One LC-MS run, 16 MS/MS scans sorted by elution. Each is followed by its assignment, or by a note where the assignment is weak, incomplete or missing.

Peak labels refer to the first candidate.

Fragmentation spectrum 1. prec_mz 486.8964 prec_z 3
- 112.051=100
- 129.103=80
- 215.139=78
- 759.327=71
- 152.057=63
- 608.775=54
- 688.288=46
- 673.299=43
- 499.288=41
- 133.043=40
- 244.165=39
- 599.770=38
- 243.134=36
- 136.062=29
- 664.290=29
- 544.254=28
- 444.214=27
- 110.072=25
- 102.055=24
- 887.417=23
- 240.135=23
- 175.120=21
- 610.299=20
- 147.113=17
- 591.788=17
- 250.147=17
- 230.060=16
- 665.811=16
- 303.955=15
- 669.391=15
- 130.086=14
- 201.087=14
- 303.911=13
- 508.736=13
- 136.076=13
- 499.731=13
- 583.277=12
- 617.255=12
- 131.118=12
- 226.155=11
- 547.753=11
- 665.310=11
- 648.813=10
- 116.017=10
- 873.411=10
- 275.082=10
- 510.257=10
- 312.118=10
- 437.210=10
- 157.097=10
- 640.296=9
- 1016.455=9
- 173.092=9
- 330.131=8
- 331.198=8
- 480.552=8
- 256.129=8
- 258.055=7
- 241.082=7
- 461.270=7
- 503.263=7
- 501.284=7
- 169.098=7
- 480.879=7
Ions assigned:
102.06 imm E
175.12 y1
215.14 a2
243.13 b2
312.12 int(EEA-H2O)
330.13 int(EEA)
444.21 y8^2+
499.73 y9-H2O^2+
508.74 y9^2+
544.25 y10^2+
599.77 y11-H2O^2+
608.78 y11^2+
617.26 y5
664.29 y12-H2O^2+
673.30 y12^2+
688.29 y6
759.33 y7
887.42 y8
1016.46 y9
Ranking: {"LEEAEKAAD[-18.0106]ESER": 0.30, "LEEAEKAADES[-18.0106]ER": 0.20, "LEEAEKAADE[-18.0106]SER": 0.20, "LEEAEKAADESE[-18.0106]R": 0.20}

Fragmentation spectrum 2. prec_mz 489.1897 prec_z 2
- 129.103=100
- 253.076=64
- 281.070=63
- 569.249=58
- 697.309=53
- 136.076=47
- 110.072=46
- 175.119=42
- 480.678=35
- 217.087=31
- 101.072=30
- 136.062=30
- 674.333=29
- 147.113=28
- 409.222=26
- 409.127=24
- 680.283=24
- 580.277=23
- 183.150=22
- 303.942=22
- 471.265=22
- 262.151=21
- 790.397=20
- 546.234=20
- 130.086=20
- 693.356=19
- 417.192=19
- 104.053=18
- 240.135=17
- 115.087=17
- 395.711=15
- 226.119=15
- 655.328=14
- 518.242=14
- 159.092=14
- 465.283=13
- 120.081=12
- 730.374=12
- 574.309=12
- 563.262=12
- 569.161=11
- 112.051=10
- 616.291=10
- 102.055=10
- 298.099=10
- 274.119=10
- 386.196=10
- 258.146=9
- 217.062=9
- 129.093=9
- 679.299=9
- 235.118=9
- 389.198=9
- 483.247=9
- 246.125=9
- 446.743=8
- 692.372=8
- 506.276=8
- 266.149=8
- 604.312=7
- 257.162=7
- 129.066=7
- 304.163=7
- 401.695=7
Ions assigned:
101.07 imm Q
110.07 imm H
120.08 imm F
175.12 y1
253.08 a2
262.15 y2
281.07 b2
409.13 b3
409.22 y3
480.68 prec-NH3^2+
569.16 b4
569.25 y4
679.30 y5-H2O
680.28 y5-NH3
697.31 y5
Ranking: {"C[+39.9949]HQC[+57.0215]FSR": 0.75}

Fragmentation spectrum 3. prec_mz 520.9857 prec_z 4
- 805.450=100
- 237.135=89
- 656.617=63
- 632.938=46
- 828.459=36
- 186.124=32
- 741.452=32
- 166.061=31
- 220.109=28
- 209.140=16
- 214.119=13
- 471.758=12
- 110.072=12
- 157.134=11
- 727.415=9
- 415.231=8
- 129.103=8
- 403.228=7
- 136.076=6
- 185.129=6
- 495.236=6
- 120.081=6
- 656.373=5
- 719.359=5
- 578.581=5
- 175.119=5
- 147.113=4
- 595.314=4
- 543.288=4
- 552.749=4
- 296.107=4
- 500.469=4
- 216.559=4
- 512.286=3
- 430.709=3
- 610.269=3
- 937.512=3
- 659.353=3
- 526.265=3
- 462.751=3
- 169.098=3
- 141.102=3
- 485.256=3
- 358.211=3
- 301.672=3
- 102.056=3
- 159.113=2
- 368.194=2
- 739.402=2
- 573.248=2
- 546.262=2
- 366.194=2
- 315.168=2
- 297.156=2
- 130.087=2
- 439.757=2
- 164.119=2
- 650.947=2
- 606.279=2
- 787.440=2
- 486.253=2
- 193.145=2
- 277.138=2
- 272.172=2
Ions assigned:
102.06 imm E
136.08 imm Y
157.13 a2
175.12 y1
185.13 b2
301.67 y5^2+
366.19 y6^2+
495.24 y8^2+
552.75 y9^2+
578.58 y14^3+
610.27 y10^2+
632.94 y15^3+
656.62 y16^3+
Ranking: {"IAYQRN[+0.9840]DDDEEEAARER": 0.75, "IAYQ[+0.9840]RNDDDEEEAARER": 0.10, "IAYQRNDDDEEEAARER as its M+1 isotope": 0.05}

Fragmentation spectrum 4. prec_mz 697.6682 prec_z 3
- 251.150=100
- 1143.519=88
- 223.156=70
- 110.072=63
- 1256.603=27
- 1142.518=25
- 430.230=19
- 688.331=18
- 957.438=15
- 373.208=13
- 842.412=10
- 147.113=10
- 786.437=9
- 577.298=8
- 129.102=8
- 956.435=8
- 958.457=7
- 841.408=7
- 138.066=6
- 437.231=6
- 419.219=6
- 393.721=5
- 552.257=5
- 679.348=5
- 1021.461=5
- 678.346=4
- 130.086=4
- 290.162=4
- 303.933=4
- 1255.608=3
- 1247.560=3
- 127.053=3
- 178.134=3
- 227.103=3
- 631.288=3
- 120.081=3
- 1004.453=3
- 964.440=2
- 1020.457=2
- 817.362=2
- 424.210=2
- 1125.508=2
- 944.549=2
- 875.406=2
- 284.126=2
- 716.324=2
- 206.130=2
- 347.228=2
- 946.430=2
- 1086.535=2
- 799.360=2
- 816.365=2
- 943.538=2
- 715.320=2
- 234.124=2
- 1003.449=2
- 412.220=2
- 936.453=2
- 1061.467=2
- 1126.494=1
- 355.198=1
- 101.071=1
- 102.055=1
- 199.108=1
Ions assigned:
101.07 imm Q
102.06 imm E
120.08 imm F
129.10 y1-H2O
130.09 y1-NH3
147.11 y1
347.23 y3
393.72 y7^2+
631.29 b5
786.44 y7
875.41 b7
1004.45 b8
1061.47 b9
1086.54 y11
Ranking: {"LDDRMPFEGAGDPDQVSLK as its M+1 isotope": 0.90}
Cleavages seen: 7 of 18

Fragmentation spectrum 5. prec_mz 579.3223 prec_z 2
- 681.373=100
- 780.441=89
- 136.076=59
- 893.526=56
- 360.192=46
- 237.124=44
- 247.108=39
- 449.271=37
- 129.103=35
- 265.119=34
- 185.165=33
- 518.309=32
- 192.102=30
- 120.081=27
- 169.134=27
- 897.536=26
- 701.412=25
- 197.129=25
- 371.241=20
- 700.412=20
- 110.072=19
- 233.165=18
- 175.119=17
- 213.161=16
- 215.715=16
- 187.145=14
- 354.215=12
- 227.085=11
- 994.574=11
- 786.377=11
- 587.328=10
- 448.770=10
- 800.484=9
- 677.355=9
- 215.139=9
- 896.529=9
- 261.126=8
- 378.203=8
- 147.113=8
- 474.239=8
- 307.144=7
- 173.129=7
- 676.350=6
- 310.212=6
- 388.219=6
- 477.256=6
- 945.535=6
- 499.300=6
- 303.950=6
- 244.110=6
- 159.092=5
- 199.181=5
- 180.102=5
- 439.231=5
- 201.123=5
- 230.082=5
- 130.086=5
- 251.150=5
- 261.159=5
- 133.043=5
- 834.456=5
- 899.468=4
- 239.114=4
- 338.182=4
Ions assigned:
120.08 imm F
136.08 imm Y
169.13 int(PV-CO)
175.12 y1
185.17 int(IV-CO)
187.15 int(TI-CO)
197.13 int(PV)
213.16 int(IV)
215.14 int(TI)
237.12 a2
247.11 b2-H2O
265.12 b2
354.22 y3-NH3
360.19 b3-H2O
371.24 y3
378.20 b3
518.31 y4
681.37 y5
780.44 y6
893.53 y7
994.57 y8
Ranking: {"YTIVYFPVR": 0.99}
Cleavages seen: 7 of 8

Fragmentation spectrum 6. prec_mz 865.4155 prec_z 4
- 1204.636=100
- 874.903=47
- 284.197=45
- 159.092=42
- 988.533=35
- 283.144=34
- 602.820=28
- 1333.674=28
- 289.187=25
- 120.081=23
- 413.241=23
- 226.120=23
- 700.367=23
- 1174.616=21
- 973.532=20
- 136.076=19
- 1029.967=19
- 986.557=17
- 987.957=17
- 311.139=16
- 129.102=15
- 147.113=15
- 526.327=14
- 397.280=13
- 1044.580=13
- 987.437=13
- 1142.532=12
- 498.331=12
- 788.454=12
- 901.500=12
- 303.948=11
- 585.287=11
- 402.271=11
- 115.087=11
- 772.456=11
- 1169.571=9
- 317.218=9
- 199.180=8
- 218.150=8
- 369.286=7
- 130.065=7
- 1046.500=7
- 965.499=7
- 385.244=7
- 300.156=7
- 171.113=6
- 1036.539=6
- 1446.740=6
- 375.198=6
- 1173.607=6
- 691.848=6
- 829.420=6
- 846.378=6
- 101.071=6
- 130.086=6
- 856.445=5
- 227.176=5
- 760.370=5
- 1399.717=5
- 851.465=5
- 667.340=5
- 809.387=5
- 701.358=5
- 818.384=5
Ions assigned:
101.07 imm Q
120.08 imm F
129.10 y1-H2O
130.09 y1-NH3
136.08 imm Y
147.11 y1
159.09 imm W
218.15 y2
283.14 a2
289.19 y3
311.14 b2
385.24 y4-NH3
402.27 y4
498.33 y5-NH3
691.85 y12-NH3^2+
700.37 y12^2+
772.46 y7
901.50 y8
988.53 y9
1029.97 b17^2+
1142.53 b19^2+
1174.62 y10
1399.72 y12
Ranking: {"FYPPKVEMFFKDDANNDPQWSEEQLIAAK as its M+1 isotope": 0.90}
Cleavages seen: 10 of 28

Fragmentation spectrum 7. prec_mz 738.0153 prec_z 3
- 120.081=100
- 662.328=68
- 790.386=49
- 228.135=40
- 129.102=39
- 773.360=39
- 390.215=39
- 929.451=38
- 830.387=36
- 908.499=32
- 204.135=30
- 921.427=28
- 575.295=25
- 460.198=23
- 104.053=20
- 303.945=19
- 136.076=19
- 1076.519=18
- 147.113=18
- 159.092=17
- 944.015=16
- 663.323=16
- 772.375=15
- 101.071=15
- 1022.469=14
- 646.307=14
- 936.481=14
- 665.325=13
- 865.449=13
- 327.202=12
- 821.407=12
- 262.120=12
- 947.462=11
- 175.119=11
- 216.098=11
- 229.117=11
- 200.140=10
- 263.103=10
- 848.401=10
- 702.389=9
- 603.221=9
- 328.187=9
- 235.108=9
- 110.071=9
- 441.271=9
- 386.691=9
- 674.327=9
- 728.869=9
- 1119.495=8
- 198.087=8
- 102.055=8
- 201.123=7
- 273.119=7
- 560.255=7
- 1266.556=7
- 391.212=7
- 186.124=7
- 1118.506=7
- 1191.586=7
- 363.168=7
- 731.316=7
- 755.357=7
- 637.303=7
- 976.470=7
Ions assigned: -
Ranking: no reliable match

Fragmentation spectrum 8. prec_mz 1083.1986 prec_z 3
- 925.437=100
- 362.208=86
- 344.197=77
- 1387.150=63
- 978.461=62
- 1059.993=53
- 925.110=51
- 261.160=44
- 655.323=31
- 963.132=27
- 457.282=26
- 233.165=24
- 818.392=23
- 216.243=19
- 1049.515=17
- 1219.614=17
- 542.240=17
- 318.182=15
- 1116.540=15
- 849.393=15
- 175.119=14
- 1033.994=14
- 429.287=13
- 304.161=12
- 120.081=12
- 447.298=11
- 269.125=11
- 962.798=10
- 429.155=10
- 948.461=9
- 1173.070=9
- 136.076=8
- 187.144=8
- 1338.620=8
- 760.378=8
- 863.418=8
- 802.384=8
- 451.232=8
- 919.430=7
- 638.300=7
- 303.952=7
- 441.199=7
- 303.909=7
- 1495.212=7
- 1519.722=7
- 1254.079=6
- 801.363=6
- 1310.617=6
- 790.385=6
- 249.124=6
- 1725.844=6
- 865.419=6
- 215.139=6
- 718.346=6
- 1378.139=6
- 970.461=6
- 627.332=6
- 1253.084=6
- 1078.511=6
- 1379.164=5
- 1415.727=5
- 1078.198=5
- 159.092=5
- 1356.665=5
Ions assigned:
120.08 imm F
136.08 imm Y
175.12 y1
187.14 int(TL-CO)
215.14 int(TL)
233.17 a2
249.12 int(FT)
261.16 b2
269.13 int(PGN)
304.16 y2
344.20 b3-H2O
362.21 b3
429.16 int(PGNC[+57.0215])
457.28 b4-H2O
542.24 int(PGNC[+57.0215]L)
655.32 int(PGNC[+57.0215]LI)
760.38 y13^2+
849.39 y7
948.46 y8
962.80 y25^3+
963.13 y25^3+ 13C
978.46 y17^2+
1049.52 y9
1059.99 y18^2+
1116.54 y19^2+
1173.07 y20^2+
1219.61 y11
1253.08 y21^2+
1338.62 y23^2+
1356.67 y12
1378.14 y24-H2O^2+
1387.15 y24^2+
1519.72 y13
Ranking: {"IFTLPGNC[+57.0215]LIYP[+15.9949]AHDYHGLTVSTVEEER": 0.70}

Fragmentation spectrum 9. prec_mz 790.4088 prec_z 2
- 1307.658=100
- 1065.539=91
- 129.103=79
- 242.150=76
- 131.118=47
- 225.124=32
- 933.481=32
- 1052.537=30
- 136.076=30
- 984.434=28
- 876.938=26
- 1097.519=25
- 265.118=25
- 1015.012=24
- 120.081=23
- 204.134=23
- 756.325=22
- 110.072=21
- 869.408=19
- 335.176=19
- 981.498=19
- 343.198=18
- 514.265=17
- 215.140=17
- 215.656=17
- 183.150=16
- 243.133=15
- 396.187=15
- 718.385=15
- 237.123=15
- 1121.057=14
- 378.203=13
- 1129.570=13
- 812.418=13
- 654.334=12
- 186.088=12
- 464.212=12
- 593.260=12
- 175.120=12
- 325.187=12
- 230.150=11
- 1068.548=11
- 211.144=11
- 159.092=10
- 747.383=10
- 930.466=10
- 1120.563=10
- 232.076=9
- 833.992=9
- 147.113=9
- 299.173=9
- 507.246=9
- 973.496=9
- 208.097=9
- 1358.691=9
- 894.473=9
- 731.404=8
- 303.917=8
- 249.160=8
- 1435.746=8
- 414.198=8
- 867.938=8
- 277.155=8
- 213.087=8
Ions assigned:
136.08 imm Y
175.12 y1
215.14 a2
225.12 b2-H2O
243.13 b2
396.19 b4-H2O
414.20 b4
731.40 y6
894.47 y7
981.50 y8
1052.54 y9
Ranking: {"EINGLASYLENLSR as its M+1 isotope": 0.95}
Cleavages seen: 7 of 13

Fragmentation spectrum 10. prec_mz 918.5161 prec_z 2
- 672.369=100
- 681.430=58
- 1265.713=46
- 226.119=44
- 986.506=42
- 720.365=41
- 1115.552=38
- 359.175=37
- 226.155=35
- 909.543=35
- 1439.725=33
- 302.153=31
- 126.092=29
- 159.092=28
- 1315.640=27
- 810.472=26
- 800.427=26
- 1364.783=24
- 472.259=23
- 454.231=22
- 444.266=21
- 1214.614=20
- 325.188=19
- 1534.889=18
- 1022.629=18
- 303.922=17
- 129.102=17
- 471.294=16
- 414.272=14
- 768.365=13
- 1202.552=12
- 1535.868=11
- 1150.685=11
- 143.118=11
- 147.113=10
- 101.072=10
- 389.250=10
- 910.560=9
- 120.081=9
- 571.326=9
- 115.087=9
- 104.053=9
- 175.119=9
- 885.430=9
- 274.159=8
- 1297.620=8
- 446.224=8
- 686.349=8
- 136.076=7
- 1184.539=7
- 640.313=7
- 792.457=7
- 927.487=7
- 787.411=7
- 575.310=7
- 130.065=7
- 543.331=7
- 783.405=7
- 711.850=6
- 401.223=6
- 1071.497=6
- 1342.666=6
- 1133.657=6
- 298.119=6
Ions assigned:
101.07 imm Q
104.05 imm M
126.09 imm K(ac)-NH3
129.10 y1-H2O
143.12 a1
147.11 y1
274.16 a2
302.15 b2
325.19 int(LGPG)
359.18 b3
401.22 int(MGLV)
414.27 y4
444.27 a4
471.29 y5
472.26 b4
543.33 a5
571.33 b5
681.43 y7
686.35 b6
792.46 y8-H2O
810.47 y8
909.54 y9
1022.63 y10
1133.66 y11-NH3
1150.69 y11
1265.71 y12
1364.78 y13
1534.89 y15
Ranking: {"K[+42.0106]MGLVDQLVEPLGPGIK": 0.90}
Cleavages seen: 12 of 16

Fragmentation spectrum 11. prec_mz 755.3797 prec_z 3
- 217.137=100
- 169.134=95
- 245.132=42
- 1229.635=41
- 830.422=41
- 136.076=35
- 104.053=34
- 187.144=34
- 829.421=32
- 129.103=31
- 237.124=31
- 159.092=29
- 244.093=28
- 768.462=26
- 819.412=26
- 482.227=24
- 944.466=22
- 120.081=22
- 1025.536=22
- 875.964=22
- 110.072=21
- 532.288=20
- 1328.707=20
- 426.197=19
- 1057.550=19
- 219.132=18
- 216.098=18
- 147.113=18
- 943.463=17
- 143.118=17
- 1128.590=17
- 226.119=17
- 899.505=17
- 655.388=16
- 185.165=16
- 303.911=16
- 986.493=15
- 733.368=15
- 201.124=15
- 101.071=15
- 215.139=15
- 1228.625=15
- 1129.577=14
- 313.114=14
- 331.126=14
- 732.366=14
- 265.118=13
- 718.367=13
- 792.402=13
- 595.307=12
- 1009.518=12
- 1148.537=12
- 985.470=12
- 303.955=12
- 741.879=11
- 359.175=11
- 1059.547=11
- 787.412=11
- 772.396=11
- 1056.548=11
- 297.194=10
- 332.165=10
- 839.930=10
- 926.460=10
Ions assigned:
101.07 imm Q
104.05 imm M
129.10 y1-H2O
147.11 y1
159.09 imm W
201.12 y2-NH3
532.29 y4
718.37 y5
768.46 b7
819.41 y6
899.51 b8
1148.54 y9
Ranking: {"KGDILQIMSQDDVTWWQAK as its M+2 isotope": 0.95}
Cleavages seen: 7 of 18

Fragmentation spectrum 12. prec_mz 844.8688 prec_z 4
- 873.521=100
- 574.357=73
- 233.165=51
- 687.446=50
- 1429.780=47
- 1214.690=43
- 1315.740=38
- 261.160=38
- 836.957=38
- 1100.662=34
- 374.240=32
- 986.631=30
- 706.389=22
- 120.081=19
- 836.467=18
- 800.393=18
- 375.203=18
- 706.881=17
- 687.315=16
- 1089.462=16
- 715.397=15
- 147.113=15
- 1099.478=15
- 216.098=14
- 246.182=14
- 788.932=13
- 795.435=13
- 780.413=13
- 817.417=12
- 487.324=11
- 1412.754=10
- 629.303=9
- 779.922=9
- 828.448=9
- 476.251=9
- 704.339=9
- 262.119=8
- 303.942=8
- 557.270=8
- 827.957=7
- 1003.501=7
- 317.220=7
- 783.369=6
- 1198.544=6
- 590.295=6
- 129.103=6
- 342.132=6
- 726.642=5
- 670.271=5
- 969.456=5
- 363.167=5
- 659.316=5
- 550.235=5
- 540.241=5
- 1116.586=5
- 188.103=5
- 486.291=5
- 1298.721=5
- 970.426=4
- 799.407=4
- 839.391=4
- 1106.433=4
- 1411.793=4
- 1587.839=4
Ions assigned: -
Ranking: unknown

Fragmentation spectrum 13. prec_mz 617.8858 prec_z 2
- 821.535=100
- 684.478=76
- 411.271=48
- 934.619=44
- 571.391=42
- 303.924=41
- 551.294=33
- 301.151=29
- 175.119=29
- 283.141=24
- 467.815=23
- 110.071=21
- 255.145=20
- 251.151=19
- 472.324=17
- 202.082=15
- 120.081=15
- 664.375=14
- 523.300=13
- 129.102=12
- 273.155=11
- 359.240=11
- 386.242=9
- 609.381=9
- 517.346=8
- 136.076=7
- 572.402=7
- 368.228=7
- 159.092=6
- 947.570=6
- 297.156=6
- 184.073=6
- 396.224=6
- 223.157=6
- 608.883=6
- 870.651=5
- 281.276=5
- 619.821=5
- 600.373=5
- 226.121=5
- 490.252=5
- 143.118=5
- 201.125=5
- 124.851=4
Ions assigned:
110.07 imm H
175.12 y1
184.07 b3-H2O
202.08 b3
223.16 int(LH-CO)
251.15 int(LH)
273.16 a4
283.14 b4-H2O
301.15 b4
359.24 y3
396.22 b5-H2O
411.27 y7^2+
467.82 y8^2+
472.32 y4
517.35 y9^2+
523.30 a6
551.29 b6
571.39 y5
608.88 prec-H2O^2+
664.38 b7
684.48 y6
821.54 y7
934.62 y8
947.57 b10
Ranking: {"GGSVLHLVLALR": 0.99}
Cleavages seen: 9 of 11

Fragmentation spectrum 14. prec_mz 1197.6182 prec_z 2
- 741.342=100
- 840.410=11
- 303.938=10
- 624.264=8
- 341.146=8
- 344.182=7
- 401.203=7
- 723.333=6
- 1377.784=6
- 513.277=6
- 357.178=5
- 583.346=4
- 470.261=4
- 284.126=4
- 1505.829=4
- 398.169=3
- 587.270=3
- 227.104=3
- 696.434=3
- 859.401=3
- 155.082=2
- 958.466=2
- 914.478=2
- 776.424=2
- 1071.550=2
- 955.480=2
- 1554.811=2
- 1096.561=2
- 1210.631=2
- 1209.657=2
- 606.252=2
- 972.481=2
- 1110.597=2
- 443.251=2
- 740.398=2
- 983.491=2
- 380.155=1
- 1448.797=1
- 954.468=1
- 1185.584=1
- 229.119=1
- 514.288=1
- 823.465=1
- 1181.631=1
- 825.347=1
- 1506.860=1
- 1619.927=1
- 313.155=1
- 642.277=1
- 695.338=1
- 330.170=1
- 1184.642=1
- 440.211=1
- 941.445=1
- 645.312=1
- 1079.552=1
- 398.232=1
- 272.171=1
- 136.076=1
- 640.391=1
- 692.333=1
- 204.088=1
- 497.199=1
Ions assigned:
155.08 int(PG)
227.10 int(PE)
229.12 b2
284.13 int(EGP)
341.15 int(PGGE)
344.18 y3
357.18 b3
398.17 int(PGGEG)
401.20 y4
470.26 b4
583.35 b5
587.27 y6
696.43 b6
723.33 y8-H2O
741.34 y8
840.41 y9
1079.55 b10-NH3
1096.56 b10
1185.58 y12
1209.66 b11
1554.81 b14
Ranking: {"LDQILLN[+0.9840]GNNITMLVPGGEGPEV": 0.75, "LDQILLNGNN[+0.9840]ITMLVPGGEGPEV": 0.10, "LDQILLNGN[+0.9840]NITMLVPGGEGPEV": 0.10}

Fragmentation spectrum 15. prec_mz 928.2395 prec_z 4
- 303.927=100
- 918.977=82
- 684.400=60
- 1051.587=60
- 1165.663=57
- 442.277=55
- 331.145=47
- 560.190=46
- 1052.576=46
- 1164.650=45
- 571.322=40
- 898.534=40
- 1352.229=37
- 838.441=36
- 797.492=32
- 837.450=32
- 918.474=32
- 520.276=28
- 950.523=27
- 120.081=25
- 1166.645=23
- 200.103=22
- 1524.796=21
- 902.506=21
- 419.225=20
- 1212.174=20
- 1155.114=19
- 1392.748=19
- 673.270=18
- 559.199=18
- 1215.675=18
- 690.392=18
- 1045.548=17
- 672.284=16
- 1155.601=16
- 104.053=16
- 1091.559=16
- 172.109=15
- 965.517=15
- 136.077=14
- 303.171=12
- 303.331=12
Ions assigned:
120.08 imm F
136.08 imm Y
442.28 y4
571.32 y5
673.27 b6-NH3
684.40 y6
797.49 y7
898.53 y8
1155.11 y19^2+
1215.68 y11
1352.23 y23^2+
Ranking: {"IGDQEFDSLPALLEFYKIHYLDTTTLIEPVAR as its M+2 isotope": 0.90}
Cleavages seen: 8 of 31

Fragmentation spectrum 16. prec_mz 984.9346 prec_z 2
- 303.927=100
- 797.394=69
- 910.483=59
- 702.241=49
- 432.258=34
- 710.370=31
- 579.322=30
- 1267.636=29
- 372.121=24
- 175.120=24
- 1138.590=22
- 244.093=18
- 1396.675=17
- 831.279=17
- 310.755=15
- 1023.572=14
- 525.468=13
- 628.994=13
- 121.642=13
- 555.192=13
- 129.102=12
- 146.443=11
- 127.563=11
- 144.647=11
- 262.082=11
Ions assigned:
175.12 y1
244.09 int(NE)
372.12 b3
432.26 y4
555.19 b5-H2O
579.32 y5
702.24 b6
710.37 y6
797.39 y7
831.28 b7
910.48 y8
1023.57 y9
1138.59 y10
1267.64 y11
1396.68 y12
Ranking: {"C[+39.9949]DLSNEEDILSMFSAVR": 0.70}

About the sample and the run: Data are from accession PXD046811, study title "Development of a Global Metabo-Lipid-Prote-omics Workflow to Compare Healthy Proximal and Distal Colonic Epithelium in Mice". The sample comes from Mus musculus. Recorded for this sample: genotype: wild type; health: healthy. Proteins were subjected to digestion with trypsin. Acquisition details: instrument Q Exactive HF-X, fragmentation HCD.